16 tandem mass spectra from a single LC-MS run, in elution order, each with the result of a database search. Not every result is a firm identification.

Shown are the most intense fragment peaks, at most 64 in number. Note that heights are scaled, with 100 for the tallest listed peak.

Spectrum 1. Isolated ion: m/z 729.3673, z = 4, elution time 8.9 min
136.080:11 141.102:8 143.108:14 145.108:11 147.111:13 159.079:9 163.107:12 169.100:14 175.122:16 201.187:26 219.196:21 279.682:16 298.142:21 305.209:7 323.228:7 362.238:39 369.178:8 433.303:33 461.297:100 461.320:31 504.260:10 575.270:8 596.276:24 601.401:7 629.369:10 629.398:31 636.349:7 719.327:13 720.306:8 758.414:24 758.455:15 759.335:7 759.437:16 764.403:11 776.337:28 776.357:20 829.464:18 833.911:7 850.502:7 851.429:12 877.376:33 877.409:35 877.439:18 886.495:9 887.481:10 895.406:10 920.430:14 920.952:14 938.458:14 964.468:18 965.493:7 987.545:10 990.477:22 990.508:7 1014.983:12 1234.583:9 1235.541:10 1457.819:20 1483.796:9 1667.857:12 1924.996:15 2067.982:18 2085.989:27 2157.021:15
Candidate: (itraq8)-GVPAEAGTSSSK(itraq8)EDITGGSAEAER 99%
Interpreted peaks:
175.122 y1
305.209 whole tag
362.238 b1
433.303 a2
461.297 b2
575.270 y5
629.398 b4
719.327 y7
758.414 b5
759.335 y8-NH3
764.403 internal SK(itraq8)ED
776.357 y8
829.464 b6
833.911 y13^2
877.409 y9
877.439 y14^2
886.495 b7
920.952 y15^2
964.468 y16^2
987.545 b8
990.477 y10
1014.983 y17^2
1924.996 b14
2067.982 y18-H2O
2085.989 y18
2157.021 y19

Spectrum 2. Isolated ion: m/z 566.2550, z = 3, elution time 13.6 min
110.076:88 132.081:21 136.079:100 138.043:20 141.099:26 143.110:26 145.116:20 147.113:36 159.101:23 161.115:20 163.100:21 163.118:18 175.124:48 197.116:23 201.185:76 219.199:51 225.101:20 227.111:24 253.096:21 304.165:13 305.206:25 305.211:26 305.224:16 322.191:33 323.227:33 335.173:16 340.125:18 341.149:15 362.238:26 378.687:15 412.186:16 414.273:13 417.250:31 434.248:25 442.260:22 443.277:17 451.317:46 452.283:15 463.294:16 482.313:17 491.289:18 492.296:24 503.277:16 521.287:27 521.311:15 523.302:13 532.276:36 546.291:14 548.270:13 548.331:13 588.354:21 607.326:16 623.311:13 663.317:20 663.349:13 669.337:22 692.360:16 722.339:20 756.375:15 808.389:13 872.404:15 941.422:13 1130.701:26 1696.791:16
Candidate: (itraq8)-WGDYDSHDIER 90%
Interpreted peaks:
136.079 Y immonium
175.124 y1
304.165 y2
335.173 y5^2
378.687 y6^2
417.250 y3
463.294 a1
491.289 b1
532.276 y4
663.349 b3
669.337 y5
756.375 y6
808.389 b4-H2O
941.422 b5

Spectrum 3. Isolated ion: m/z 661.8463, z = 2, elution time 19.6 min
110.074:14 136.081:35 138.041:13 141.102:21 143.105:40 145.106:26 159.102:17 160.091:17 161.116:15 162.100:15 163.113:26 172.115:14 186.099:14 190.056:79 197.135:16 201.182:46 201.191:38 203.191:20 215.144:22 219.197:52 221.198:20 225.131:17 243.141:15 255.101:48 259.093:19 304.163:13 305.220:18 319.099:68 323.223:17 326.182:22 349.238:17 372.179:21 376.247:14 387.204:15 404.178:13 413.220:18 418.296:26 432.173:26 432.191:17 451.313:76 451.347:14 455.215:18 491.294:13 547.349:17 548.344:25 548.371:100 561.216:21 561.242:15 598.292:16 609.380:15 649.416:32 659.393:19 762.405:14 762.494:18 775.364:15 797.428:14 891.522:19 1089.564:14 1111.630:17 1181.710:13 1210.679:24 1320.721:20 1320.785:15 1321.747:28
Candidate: (ac)-M(ox)ELELTPK(itraq8) 99%
Interpreted peaks:
190.056 b1
319.099 b2
404.178 a3
432.173 b3
451.313 y1
548.371 y2
561.216 b4
649.416 y3
762.494 y4
775.364 b6

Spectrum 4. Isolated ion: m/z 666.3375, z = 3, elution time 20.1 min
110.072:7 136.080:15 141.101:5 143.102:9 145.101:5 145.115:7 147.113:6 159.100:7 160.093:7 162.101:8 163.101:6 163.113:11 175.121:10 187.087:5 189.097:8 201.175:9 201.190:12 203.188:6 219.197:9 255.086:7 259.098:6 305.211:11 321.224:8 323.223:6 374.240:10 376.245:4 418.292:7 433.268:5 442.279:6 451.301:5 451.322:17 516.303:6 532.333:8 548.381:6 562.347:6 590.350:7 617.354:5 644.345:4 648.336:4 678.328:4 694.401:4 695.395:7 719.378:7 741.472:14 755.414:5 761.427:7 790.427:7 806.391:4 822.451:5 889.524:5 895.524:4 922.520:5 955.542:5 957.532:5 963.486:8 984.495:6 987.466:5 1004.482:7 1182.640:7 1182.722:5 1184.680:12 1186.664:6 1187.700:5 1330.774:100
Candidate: (itraq8)-GAVYLNAPTGATVGMDR 90%
Interpreted peaks:
175.121 y1
305.211 whole tag
433.268 b2
532.333 b3
678.328 y6
695.395 b4
806.391 y8
922.520 b6
987.466 y10-NH3
1004.482 y10

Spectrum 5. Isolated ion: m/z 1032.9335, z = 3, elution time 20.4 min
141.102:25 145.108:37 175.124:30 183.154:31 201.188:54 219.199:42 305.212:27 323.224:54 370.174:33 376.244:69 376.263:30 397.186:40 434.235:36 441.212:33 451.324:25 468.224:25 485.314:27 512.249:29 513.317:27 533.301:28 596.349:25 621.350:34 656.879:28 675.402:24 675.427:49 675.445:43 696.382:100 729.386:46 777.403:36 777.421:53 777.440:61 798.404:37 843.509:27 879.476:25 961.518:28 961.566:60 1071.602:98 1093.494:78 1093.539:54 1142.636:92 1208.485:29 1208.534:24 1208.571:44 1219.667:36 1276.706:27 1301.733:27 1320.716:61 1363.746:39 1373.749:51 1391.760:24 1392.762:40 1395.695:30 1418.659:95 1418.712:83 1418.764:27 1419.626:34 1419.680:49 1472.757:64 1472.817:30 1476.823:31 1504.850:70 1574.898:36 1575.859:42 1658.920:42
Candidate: (itraq8)-LASVPAGGGGAVAVAAAPSGGAAAPAAAEAK(itraq8) 60%
Interpreted peaks:
305.212 whole tag
451.324 y1
675.427 b4
843.509 b6
961.566 y7
1071.602 b10
1142.636 b11
1472.817 y14

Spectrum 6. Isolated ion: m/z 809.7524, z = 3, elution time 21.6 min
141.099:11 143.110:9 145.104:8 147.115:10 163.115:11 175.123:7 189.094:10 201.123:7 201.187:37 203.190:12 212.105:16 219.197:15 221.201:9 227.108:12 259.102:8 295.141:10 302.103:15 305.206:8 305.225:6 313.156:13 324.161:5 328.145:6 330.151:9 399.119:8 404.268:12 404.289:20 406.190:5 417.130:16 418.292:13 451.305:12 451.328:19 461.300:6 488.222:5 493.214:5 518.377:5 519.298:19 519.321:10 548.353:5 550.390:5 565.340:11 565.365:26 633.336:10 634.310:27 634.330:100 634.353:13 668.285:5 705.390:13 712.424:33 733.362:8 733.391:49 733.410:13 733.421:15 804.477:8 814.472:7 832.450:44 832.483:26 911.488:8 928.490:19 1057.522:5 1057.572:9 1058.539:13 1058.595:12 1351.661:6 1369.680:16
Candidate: (itraq8)-VDDVVPEPNTESEFNK(itraq8) 99%
Interpreted peaks:
519.298 b2
565.365 y2
634.330 b3
668.285 internal PEPNTE
712.424 y3
733.410 b4
814.472 b5-H2O
832.483 b5
911.488 y5-NH3
928.490 y5
1057.522 y6
1058.539 b7
1351.661 y9-H2O
1369.680 y9

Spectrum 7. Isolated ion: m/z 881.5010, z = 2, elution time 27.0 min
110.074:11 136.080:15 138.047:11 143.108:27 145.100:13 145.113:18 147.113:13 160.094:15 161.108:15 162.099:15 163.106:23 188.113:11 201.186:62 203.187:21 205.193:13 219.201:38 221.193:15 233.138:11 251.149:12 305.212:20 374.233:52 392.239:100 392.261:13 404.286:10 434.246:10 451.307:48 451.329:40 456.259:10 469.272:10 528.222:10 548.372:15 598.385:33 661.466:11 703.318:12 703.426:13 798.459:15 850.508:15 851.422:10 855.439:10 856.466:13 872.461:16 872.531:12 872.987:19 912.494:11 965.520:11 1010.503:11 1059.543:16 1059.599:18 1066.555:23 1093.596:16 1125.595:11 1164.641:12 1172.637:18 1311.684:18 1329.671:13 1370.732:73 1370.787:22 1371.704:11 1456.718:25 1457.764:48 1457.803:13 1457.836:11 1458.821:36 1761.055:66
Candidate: (itraq8)-SPTLFNEAFK(itraq8) 99%
Interpreted peaks:
305.212 whole tag
392.239 b1
598.385 y2
703.426 b4
798.459 y4
850.508 b5
872.987 prec-NH3^2
912.494 y5
1093.596 b7
1164.641 b8
1311.684 b9
1370.787 y9

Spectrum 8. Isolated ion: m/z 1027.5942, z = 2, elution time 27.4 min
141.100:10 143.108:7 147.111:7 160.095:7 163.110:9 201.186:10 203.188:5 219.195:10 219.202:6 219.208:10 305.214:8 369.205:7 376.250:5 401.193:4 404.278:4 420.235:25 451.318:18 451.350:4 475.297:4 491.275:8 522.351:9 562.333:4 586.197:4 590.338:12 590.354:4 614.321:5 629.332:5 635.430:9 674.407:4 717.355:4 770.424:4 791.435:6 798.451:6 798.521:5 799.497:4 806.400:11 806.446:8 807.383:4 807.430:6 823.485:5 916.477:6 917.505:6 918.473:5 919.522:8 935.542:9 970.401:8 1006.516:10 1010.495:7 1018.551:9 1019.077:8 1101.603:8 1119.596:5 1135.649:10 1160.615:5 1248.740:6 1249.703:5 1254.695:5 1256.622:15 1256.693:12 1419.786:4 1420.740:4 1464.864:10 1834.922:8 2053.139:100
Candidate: (itraq8)-DAVTDLSLHYLAK(itraq8) 99%
Interpreted peaks:
420.235 b1
451.318 y1
491.275 b2
522.351 y2
590.338 b3
635.430 y3
806.400 b5
919.522 b6
935.542 y5
1006.516 b7
1019.077 prec-NH3^2
1101.603 b8-H2O
1119.596 b8
1135.649 y7
1248.740 y8
1256.693 b9
1464.864 y10

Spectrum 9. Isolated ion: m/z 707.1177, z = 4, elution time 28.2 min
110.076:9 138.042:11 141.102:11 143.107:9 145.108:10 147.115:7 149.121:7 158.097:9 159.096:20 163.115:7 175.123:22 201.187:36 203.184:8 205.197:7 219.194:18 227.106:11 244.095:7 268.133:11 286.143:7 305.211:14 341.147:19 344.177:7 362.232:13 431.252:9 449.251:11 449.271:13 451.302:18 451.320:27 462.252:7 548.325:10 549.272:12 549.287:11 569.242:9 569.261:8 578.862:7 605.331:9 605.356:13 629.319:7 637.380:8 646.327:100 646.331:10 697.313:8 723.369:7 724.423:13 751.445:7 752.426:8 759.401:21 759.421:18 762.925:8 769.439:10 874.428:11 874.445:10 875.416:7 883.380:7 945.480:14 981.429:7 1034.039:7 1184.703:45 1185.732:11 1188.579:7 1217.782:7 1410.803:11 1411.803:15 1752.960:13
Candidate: (itraq8)-GSVGFK(itraq8)PENLDQADIPSTWR 99%
Interpreted peaks:
305.211 whole tag
341.147 internal PEN
344.177 y2-NH3
362.232 b1
431.252 b2-H2O
449.271 b2
462.252 y3
548.325 b3
549.272 y4
605.356 b4
646.331 y5
697.313 internal PENLDQ
752.426 b5
759.421 y6
762.925 b9^2
874.445 y7
945.480 y8
1034.039 b14^2
1184.703 b6
1188.579 y10
1410.803 b8
1411.803 b8+i
1752.960 b11

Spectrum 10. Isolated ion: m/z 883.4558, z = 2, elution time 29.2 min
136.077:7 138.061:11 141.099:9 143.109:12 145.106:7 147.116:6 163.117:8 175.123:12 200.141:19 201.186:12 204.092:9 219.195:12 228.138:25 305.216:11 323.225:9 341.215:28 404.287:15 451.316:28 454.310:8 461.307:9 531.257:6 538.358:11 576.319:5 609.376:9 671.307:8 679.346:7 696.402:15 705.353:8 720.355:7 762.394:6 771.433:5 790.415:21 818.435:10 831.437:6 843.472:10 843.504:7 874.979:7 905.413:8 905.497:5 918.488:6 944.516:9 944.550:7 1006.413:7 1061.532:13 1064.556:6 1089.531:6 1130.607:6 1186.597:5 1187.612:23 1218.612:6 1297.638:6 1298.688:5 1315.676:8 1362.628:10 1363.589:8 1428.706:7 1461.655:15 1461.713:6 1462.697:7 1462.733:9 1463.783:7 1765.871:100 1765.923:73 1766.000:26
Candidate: (itraq8)-VGEDGVDIEMLER 90%
Interpreted peaks:
404.287 b1
461.307 b2
531.257 y4-NH3
762.394 b5
790.415 y6
1061.532 y9
1218.612 b9
1362.628 y12
1462.733 b11

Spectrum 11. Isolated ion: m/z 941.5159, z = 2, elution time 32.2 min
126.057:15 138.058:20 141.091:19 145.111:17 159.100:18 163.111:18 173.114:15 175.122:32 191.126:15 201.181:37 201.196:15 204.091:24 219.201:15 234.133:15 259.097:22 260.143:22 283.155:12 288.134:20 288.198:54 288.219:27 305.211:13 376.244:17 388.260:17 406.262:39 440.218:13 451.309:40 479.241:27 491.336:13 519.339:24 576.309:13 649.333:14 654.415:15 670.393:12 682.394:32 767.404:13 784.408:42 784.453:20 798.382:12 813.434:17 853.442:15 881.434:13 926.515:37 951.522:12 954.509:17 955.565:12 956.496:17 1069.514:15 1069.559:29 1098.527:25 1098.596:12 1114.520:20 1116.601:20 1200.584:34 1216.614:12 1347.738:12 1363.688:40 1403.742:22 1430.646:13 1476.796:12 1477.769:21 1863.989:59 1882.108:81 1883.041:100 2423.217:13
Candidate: (itraq8)-TLYMIGDNPAVDIR 99%
Interpreted peaks:
175.122 y1
288.198 y2
305.211 whole tag
406.262 b1
519.339 b2
654.415 a3
670.393 y6
682.394 b3
767.404 y7-NH3
813.434 b4
881.434 y8-H2O
926.515 b5
956.496 y9
1069.559 y10
1098.596 b7
1200.584 y11
1363.688 y12

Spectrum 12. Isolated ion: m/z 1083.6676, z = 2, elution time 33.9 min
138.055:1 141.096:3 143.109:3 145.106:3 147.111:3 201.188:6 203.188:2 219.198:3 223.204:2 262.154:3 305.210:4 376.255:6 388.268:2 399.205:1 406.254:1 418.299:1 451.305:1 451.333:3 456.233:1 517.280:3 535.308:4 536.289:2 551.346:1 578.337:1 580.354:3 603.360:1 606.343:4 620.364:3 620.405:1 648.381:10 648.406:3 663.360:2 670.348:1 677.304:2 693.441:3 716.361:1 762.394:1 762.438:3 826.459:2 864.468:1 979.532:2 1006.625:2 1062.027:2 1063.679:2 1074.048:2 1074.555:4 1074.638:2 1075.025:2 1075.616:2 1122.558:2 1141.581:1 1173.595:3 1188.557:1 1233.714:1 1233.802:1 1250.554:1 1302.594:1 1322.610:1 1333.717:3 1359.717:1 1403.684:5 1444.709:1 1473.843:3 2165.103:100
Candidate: (itraq8)-TELPSTGLGTLVLEK(itraq8) 90%
Interpreted peaks:
305.210 whole tag
406.254 b1
517.280 b2-H2O
535.308 b2
580.354 y2
648.381 b3
693.441 y3
1006.625 y6
1063.679 y7
1074.638 prec-H2O^2
1473.843 b12

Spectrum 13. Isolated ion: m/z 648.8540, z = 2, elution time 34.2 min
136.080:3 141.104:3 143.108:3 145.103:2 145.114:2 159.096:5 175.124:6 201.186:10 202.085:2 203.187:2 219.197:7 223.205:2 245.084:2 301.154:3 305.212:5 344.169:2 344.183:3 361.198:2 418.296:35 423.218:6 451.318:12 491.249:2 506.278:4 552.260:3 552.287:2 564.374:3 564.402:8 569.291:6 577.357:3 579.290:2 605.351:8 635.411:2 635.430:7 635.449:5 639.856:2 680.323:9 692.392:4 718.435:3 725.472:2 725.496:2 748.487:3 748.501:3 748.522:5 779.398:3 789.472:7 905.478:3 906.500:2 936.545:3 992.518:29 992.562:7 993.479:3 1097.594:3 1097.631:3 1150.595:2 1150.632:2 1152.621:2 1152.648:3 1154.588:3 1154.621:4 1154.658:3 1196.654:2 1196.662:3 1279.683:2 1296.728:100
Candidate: (itraq8)-SNVLAFWR 90%
Interpreted peaks:
305.212 whole tag
344.169 y2-NH3
361.198 y2
491.249 y3-NH3
506.278 b2
577.357 a3
579.290 y4
605.351 b3
639.856 prec-H2O^2
692.392 y5
718.435 b4
789.472 b5
905.478 y7
936.545 b6
1296.728 prec

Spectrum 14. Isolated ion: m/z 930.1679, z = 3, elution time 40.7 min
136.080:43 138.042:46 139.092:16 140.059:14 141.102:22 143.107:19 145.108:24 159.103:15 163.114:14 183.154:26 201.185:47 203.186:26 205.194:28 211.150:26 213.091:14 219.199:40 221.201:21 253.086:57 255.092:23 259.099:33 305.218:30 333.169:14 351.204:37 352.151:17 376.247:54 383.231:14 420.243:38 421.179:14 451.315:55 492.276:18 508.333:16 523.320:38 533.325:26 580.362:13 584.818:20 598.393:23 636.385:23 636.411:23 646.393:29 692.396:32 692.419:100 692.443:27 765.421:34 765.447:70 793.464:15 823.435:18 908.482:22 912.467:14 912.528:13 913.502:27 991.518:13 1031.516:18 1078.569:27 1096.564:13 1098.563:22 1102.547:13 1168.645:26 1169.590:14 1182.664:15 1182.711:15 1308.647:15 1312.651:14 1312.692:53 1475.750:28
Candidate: (itraq8)-DILFDTSPDPSNPSTSLVFK(itraq8) 90%
Interpreted peaks:
420.243 b1
451.315 y1
533.325 b2
598.393 y2
692.396 y10^2
793.464 b4
1078.569 b7-H2O
1096.564 b7
1182.711 y8
1308.647 b9

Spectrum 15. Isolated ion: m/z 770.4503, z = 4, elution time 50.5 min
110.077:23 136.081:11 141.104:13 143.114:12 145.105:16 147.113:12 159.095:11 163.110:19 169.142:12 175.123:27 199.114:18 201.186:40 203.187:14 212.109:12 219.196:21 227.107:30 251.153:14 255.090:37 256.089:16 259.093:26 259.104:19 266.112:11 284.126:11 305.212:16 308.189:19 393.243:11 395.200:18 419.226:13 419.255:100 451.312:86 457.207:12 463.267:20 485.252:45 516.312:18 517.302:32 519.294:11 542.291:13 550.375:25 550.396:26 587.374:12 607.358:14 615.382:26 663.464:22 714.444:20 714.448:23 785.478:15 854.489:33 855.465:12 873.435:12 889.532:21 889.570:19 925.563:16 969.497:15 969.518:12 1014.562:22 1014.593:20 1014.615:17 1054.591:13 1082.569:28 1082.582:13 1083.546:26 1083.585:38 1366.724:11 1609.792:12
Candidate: (itraq8)-NPVVASAALVSGIHLLQTNPEIVK(itraq8) 90%
Interpreted peaks:
305.212 whole tag
419.255 b1
451.312 y1
516.312 b2
550.396 y2
587.374 a3
615.382 b3
663.464 y3
714.444 b4
785.478 b5
854.489 b6-H2O
889.570 y5
1014.593 b8

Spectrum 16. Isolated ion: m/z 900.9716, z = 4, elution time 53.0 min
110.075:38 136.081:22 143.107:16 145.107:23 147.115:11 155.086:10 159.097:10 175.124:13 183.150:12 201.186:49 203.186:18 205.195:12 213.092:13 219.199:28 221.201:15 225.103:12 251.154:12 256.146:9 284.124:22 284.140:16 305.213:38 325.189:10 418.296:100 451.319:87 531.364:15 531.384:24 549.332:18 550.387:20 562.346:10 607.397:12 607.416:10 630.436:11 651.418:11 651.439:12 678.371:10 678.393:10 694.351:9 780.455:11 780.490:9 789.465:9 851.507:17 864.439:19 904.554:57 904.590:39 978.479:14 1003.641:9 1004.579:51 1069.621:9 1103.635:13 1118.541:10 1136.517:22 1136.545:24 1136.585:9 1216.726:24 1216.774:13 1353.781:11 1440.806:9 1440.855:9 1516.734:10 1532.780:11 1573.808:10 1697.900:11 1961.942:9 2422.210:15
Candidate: (itraq8)-LMEGENTGPINIGNPGEFTMTELAETVK(itraq8) 90%
Interpreted peaks:
284.124 internal PGE
305.213 whole tag
418.296 b1
451.319 y1
549.332 b2
550.387 y2
651.439 y3
678.371 b3
851.507 y5
864.439 b5
978.479 b6
1118.541 b8-H2O
1136.545 b8
1573.808 b12

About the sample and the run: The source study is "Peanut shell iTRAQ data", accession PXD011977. The sample under study is from Arachis hypogaea. Experimental condition: run type: fraction series; material: shell; extract: high-pH reversed-phase peptide fraction; itraq channels: mixed treatment conditions. Peptides were generated by digestion with trypsin. Instrument for these spectra: TripleTOF 5600.